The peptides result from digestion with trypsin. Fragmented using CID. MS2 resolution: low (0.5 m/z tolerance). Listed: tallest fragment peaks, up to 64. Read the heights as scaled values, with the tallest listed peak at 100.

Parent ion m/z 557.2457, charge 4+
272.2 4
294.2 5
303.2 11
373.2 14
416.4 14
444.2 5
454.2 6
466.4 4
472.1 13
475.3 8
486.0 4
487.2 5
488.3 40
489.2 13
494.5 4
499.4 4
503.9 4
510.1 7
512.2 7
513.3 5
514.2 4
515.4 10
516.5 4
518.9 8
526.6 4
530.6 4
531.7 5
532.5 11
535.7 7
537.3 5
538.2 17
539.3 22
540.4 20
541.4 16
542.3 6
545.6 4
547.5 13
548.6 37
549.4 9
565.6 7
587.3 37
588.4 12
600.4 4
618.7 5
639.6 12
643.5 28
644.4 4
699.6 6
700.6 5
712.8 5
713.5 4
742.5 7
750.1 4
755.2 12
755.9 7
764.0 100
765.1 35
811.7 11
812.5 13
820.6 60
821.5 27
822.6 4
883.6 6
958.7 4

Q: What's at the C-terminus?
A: It is lysine (K).

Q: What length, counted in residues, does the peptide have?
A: 19 residues long.

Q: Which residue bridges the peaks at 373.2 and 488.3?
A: The step is 115.1; aspartate (D) has residue mass 115.0 and matches it.

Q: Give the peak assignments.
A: b13++ (764.0) | b14++ (820.6) | y4 (488.3) | y5 (587.3) | y3 (373.2) | y4 M+1 (489.2) | b14+++ (547.5) | y11++ (639.6) | y5 M+1 (588.4) | b8++ (475.3) | y13+++ (518.9)

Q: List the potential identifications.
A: STHMTDEM(ox)DKYGNIVDPEK (confidence 0.90) or STHM(ox)TDEMDKYGNIVDPEK (confidence 0.10)

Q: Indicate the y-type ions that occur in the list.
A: y3, y4, y5, y11 and y13.

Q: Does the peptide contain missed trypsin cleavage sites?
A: The count is 1, after K10.